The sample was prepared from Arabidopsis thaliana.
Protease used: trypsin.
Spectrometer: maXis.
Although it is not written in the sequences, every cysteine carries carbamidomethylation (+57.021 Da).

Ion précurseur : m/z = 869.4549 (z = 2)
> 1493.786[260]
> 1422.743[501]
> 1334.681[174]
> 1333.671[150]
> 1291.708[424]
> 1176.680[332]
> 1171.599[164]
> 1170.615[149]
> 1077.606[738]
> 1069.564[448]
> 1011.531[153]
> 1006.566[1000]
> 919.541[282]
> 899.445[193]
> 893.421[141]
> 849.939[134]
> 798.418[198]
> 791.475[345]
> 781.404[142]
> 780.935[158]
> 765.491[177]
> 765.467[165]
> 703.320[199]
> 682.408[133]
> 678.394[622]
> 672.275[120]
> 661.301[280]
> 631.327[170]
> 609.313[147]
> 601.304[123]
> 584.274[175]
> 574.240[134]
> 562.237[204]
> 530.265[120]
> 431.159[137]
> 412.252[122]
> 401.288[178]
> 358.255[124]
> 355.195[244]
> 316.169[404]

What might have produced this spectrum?
MLAMDVASQIYNILR
Certainty: 99%

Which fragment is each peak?
b3 (316.169), y3 (401.288), b5 (562.237), b6 (661.301), y5 (678.394), y6 (791.475), y7 (919.541), y8 (1006.566), y9 (1077.606), y10 (1176.680), y11 (1291.708), y12 (1422.743), y13 (1493.786)

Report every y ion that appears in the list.
y3, y5, y6, y7, y8, y9, y10, y11, y12 and y13.

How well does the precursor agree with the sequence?
The theoretical value, m/z 869.4550, yields a relative error of -0.1 ppm.

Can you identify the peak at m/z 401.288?
The ion observed at m/z 401.288 is y3. It represents the last 3 residues (ILR), charge 1+.